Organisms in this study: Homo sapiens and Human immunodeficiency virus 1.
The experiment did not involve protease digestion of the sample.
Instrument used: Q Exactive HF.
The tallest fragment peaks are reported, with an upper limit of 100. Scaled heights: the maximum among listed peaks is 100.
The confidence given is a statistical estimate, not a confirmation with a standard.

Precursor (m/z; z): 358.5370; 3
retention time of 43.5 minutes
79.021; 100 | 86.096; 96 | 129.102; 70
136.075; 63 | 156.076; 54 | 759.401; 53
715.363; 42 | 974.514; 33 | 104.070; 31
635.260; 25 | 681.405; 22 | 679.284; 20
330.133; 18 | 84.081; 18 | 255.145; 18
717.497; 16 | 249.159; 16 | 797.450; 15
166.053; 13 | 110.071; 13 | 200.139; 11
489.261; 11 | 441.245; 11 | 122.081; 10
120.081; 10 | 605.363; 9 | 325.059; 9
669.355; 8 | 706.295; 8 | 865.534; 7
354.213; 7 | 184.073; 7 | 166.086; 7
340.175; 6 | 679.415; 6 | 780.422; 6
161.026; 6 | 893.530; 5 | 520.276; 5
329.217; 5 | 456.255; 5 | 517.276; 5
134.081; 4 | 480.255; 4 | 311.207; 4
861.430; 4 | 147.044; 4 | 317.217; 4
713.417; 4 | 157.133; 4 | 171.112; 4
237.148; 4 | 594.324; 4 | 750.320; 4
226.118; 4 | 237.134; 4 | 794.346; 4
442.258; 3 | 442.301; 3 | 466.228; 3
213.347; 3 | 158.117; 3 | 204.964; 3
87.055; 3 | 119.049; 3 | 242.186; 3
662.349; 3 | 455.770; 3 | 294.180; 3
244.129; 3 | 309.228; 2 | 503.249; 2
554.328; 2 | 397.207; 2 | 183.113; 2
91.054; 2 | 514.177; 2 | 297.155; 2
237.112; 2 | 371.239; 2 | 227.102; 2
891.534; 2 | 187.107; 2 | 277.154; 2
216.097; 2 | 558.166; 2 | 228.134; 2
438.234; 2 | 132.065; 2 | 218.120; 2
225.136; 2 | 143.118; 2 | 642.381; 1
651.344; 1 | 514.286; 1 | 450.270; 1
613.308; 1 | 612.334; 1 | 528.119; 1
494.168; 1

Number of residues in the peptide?
9 amino acid residues.

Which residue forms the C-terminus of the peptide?
H = histidine.

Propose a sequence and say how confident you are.
YIKDLSVVH, 0.99

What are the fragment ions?
84.081	imm. K-NH3
86.096	imm. L/I
110.071	imm. H
136.075	imm. Y
156.076	y1
237.134	y2-H2O
249.159	a2
255.145	y2
277.154	b2
354.213	y3
441.245	y4
455.770	y8 2+
503.249	b4-NH3
520.276	b4
554.328	y5
651.344	y6-H2O
669.355	y6
780.422	y7-NH3
797.450	y7

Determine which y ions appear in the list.
y1, y2, y3, y4, y5, y6, y7 and y8.

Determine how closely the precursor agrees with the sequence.
Error -2.3 ppm vs. calculated m/z 358.5378.

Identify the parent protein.
CTD nuclear envelope phosphatase 1 (CTDNEP1, O95476, Homo sapiens), residues 168 to 176.

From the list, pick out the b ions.
b2 and b4.